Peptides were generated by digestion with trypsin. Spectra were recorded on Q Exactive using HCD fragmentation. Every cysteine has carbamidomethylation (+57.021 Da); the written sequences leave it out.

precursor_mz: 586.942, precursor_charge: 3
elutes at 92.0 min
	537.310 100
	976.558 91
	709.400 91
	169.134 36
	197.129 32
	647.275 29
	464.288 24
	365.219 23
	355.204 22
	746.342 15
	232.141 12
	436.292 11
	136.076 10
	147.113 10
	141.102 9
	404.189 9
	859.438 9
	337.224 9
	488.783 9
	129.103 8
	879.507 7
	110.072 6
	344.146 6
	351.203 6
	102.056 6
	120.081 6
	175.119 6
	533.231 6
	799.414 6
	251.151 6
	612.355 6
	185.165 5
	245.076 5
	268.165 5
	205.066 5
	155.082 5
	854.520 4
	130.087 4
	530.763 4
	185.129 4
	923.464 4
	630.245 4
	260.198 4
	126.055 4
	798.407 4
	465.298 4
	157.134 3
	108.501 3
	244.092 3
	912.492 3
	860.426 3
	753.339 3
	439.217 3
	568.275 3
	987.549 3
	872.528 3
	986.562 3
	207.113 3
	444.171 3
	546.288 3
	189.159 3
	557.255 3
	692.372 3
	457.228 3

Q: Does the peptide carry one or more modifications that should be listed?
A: No modification to report.

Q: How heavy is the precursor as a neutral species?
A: That works out to 1757.804 Da: (m/z − 1.00728) × 3.

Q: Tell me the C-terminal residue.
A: Arginine, written R.

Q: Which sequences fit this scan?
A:
1. EDVIANEELVNEGDGR: 99%

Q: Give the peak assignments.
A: 647.275 [y6], 746.342 [y7], 232.141 [y2], 404.189 [y4], 344.146 [b3], 102.056 [a1], 175.119 [y1], 533.231 [y5], 245.076 [b2], 630.245 [y6-NH3], 753.339 [b7-H2O], 439.217 [b4-H2O], 457.228 [b4]

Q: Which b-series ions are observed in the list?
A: b2, b3 and b4.